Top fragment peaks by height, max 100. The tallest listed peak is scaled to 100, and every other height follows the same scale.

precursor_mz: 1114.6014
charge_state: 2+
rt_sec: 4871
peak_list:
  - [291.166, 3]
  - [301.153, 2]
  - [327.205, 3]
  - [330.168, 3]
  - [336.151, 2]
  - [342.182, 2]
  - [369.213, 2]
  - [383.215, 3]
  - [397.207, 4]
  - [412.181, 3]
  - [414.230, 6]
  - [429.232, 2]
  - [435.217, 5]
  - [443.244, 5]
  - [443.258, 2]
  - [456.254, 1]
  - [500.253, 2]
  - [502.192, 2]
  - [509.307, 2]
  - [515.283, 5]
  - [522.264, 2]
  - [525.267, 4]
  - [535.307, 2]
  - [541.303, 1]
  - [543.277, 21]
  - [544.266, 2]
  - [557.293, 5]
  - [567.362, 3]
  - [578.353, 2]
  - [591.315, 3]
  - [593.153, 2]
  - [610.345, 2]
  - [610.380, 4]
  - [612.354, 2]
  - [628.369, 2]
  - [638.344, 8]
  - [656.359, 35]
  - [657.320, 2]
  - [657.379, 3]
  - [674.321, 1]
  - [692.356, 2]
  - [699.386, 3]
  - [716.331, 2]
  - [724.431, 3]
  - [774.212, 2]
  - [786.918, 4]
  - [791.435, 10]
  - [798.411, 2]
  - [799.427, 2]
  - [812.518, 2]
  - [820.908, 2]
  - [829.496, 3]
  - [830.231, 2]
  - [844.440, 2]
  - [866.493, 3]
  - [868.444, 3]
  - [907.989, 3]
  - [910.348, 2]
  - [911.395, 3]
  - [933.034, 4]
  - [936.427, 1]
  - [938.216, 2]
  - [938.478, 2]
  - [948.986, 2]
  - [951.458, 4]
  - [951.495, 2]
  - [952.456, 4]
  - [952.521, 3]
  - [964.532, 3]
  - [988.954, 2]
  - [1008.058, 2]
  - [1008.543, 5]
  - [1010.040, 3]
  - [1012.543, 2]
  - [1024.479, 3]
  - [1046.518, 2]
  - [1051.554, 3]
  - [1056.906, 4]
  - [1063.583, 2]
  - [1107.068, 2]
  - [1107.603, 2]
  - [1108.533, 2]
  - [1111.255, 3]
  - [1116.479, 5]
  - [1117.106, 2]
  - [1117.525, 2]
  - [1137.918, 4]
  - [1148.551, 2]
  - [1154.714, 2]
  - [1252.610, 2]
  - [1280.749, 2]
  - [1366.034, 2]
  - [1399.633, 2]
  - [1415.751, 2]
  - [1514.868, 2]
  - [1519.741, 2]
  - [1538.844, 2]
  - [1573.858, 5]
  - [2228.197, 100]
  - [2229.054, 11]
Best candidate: NVSIEIPLGQLIC[+57.0215]VTGVSGSGK
Match confidence: firm
Close rivals: none close
Monoisotopic mass: 2227.1882 Da | Explained intensity: 55% | Cleavages seen: 12 of 21 | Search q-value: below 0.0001 | Observed mass: 2227.188 Da | Order not fixed by the main ion series: N1-V2, P7-L8, G9-I12, G16-V17, S18-G19, S20-K22
Fragment matches:
ion	m/z
y3	291.166
b3	301.153
int. SIE	330.168
b4-17	397.207
b4	414.230
int. VSIE	429.232
y5	435.217
int. PLGQL	509.307
a5	515.283
b5-18	525.267
b5	543.277
y7	591.315
a6	628.369
b6-18	638.344
b6	656.359
y8	692.356
y16^2	786.918
y9	791.435
b8	866.493
y18^2	907.989
y10	951.458
y10 M+1	952.456
y19^2	964.532
y20^2	1008.058
y11-18	1046.518
precursor	2228.197

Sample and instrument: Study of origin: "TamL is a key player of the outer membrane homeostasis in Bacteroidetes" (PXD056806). Sample origin: Flavobacterium johnsoniae. The study asks what the TamA-like lipoprotein TamL does in the Bacteroidota Flavobacterium johnsoniae, using an IPTG-controlled TamL depletion strain. Cells were grown with IPTG (TamL expressed) or without it (TamL depleted), and outer membrane fractions and outer membrane vesicles were compared by label-free proteomics, with lipidomics and pull-downs as further analyses. Sample details: medium: CYE medium. Enzymatic digestion was performed using trypsin. Measurements were performed with timsTOF Pro as the instrument.